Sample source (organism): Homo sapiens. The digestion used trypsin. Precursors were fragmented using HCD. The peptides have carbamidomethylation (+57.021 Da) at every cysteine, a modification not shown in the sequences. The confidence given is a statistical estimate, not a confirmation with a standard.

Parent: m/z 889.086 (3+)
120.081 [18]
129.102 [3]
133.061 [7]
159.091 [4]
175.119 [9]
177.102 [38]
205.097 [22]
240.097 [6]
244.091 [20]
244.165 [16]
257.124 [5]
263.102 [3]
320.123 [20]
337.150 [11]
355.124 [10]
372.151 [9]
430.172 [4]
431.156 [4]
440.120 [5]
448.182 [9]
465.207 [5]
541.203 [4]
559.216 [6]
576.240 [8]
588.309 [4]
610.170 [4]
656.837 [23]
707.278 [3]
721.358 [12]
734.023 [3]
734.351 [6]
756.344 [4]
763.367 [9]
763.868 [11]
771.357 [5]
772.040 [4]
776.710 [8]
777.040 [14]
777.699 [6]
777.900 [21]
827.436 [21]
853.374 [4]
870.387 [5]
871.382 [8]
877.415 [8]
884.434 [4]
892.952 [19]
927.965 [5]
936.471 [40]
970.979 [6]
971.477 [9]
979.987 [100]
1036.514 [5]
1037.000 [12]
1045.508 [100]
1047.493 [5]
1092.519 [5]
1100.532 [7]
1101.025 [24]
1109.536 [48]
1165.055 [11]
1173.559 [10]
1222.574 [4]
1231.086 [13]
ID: GFDQQMSSMVIEHMASHGTRFLR - confident
Mods: none
Monoisotopic mass: 2664.2359 Da
Bond coverage: 13 of 22
Protein: Thioredoxin reductase 2, mitochondrial (TXNRD2, Q9NNW7)
Location: 255-277
Taxon: Homo sapiens
Fragment annotation: [(175.119, "y1"), (588.309, "y10++"), (656.837, "y11++"), (721.358, "y12++"), (777.900, "y13++"), (827.436, "y14++"), (892.952, "y15++"), (936.471, "y16++"), (979.987, "y17++"), (1045.508, "y18++"), (1109.536, "y19++"), (1173.559, "y20++"), (1231.086, "y21++"), (205.097, "b2"), (320.123, "b3"), (448.182, "b4"), (576.240, "b5"), (707.278, "b6"), (884.434, "y15-NH3++"), (927.965, "y16-NH3++"), (970.979, "y17-H2O++"), (971.477, "y17-NH3++"), (1037.000, "y18-NH3++"), (1100.532, "y19-H2O++"), (1101.025, "y19-NH3++"), (1165.055, "y20-NH3++"), (1222.574, "y21-NH3++"), (430.172, "b4-H2O"), (431.156, "b4-NH3"), (559.216, "b5-NH3"), (177.102, "a2"), (244.091, "DQ internal"), (257.124, "QQ internal"), (263.102, "FD internal"), (372.151, "DQQ internal"), (120.081, "immonium F")]